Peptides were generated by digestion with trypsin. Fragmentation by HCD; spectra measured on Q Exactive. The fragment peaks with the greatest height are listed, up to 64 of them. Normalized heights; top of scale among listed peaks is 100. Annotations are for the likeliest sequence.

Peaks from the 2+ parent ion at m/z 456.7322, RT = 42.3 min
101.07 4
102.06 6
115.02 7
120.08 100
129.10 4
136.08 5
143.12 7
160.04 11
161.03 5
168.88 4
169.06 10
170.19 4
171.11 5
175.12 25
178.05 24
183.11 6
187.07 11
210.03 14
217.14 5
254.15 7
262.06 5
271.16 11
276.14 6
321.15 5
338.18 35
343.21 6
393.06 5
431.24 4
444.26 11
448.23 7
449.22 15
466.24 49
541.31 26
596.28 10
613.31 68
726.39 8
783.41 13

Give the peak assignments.
120.08,Imm-F
613.31,y(4)
466.24,y(3)
338.18,y(2)
175.12,y(1)
449.22,y(3)-NH3
783.41,y(6)
187.07,b(2)
169.06,b(2)-H2O
596.28,y(4)-NH3
726.39,y(5)
448.23,y(3)-H2O
143.12,int. GL-CO
276.14,int. FQ
102.06,a(1)
136.08,Imm-Y
171.11,int. GL
321.15,y(2)-NH3
101.07,Imm-Q

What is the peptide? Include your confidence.
EGLFQYR - high

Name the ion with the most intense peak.
m/z: 120.08 | Ion: Imm-F | Description: the immonium ion of phenylalanine

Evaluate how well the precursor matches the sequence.
Compared with the calculated m/z (456.7323), the error amounts to -0.3 ppm.